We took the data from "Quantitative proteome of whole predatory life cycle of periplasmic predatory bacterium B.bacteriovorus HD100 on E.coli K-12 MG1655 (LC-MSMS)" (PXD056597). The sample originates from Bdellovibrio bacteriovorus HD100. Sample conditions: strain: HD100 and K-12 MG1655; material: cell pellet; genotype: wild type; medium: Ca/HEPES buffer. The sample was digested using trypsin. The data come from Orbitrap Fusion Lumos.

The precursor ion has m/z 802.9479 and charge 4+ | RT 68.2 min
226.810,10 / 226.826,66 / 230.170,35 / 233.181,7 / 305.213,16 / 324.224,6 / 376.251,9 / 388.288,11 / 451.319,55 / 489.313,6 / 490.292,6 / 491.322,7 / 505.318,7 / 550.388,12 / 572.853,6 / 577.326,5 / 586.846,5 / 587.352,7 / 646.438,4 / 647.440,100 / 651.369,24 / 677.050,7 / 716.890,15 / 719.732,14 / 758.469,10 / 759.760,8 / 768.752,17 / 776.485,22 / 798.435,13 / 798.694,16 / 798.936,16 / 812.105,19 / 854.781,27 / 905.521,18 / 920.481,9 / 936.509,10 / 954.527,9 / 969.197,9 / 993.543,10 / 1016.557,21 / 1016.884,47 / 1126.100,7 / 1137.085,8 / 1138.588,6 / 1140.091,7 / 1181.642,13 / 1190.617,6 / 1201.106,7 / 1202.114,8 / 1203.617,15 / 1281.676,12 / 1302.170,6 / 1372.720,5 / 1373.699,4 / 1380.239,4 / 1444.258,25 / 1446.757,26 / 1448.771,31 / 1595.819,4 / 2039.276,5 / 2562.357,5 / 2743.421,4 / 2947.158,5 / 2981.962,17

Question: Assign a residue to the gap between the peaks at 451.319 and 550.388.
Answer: The match is valine (V): gap 99.069, residue mass 99.068.

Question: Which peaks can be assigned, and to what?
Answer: {"451.319": "y1", "550.388": "y2", "647.440": "y3", "324.224": "y3^2+", "776.485": "y4", "905.521": "y5", "1181.642": "y7", "954.527": "y10^2+", "376.251": "b1", "490.292": "b2", "577.326": "b3", "505.318": "b4^2+", "586.846": "b5^2+", "651.369": "b6^2+", "716.890": "b7^2+", "1595.819": "b8", "798.435": "b8^2+", "719.732": "b10^3+", "768.752": "b11^3+", "2562.357": "b13", "1281.676": "b13^2+", "854.781": "b13^3+", "758.469": "y4-H2O", "798.694": "parent-NH3^4+", "305.213": "whole tag", "798.936": "b8^2+ iso1"}

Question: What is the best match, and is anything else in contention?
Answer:
1) [TMTpro]-ANSK[TMTpro]YEMYK[TMTpro]EFEEPVK[TMTpro] (99%)

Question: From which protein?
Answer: S1 motif domain-containing protein (Bd0954, Q6MPA5), residues 206 to 221.